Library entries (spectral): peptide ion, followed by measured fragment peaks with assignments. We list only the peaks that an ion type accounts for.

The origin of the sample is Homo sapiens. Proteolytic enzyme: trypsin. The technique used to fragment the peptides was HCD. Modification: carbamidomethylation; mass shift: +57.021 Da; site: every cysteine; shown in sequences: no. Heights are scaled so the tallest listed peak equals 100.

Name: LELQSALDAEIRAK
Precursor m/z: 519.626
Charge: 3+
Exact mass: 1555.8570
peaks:
102.056;13.7 Imm-E
129.103;39.3 y1-H2O
130.086;10.9 y1-NH3
147.113;17.3 y1
215.139;100.0 a2
225.124;11.6 b2-H2O
242.150;37.0 LQ internal
243.134;79.6 b2
374.253;13.0 y3
487.335;20.6 y4
537.302;48.1 y10²⁺
592.325;24.1 y11-H2O²⁺
592.820;35.7 y11-NH3²⁺
601.329;28.6 y11²⁺
616.377;18.4 y5
648.868;10.3 y12-H2O²⁺
657.873;78.7 y12²⁺
687.415;38.0 y6
713.391;12.2 y13-H2O²⁺
722.395;33.5 y13²⁺
802.442;48.9 y7
915.526;30.6 y8
1073.594;56.2 y10
Assignment confidence: secure

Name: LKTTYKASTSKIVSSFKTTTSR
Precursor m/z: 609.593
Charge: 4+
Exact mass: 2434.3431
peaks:
136.076;9.4 Imm-Y
203.103;7.4 TT internal
242.186;30.1 b2
292.165;7.4 YK internal
363.198;9.3 y3
464.246;24.7 y4
507.763;9.0 y9²⁺
557.298;13.2 y10²⁺
565.293;58.8 y5
581.324;10.0 y21⁴⁺
581.574;20.0 y21⁴⁺ isotope
605.089;20.0 precursor-H2O⁴⁺
605.341;41.6 b11²⁺
613.840;16.1 y11²⁺
664.694;13.8 y18³⁺
693.387;16.5 y6
698.377;16.5 y19³⁺
721.399;8.1 y13²⁺
732.059;100.0 y20³⁺
774.762;11.5 y21³⁺
815.442;18.0 y15²⁺
840.453;8.9 y7
850.961;25.5 y16²⁺
915.010;8.7 y17²⁺
927.482;9.6 y8
1014.520;26.7 y9
1113.591;15.8 y10
Assignment confidence: secure